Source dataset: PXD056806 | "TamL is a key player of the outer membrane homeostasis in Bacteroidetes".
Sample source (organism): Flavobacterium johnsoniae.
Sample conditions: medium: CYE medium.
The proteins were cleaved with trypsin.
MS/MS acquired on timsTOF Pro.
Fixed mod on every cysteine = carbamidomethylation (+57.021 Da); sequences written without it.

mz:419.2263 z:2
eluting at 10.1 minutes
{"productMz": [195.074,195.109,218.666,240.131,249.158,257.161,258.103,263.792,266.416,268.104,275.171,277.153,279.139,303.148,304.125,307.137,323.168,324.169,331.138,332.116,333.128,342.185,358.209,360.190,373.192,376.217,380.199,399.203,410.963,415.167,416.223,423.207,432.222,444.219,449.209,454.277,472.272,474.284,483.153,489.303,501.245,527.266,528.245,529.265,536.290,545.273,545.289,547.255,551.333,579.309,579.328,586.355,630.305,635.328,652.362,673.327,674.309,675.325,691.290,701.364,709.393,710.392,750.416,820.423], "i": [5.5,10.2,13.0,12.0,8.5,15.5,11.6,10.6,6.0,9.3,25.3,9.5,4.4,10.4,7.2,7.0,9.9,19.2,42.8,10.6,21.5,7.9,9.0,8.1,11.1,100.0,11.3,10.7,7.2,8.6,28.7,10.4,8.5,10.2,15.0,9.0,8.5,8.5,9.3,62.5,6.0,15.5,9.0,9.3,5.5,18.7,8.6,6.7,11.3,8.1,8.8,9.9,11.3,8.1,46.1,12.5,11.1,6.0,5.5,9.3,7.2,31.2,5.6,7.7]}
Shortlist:
  QGYITQK	99%
Mods: none | Elemental formula: C37H60N10O12 | Calculated monoisotopic mass: 836.4392 Da | Intensity explained: 44% | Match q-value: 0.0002 | Residues the ladder does not order: Q6-K7
Assigned peaks:
mz,ion
376.22,y3
489.30,y4
652.36,y5
331.14,b3-H2O
275.17,y2
545.27,b5-H2O
257.16,y2-H2O
673.33,b6-H2O
674.31,b6-NH3
444.22,b4-H2O
277.15,YI internal
358.21,y3-H2O
249.16,YI-CO internal
472.27,y4-NH3
635.33,y5-NH3
709.39,y6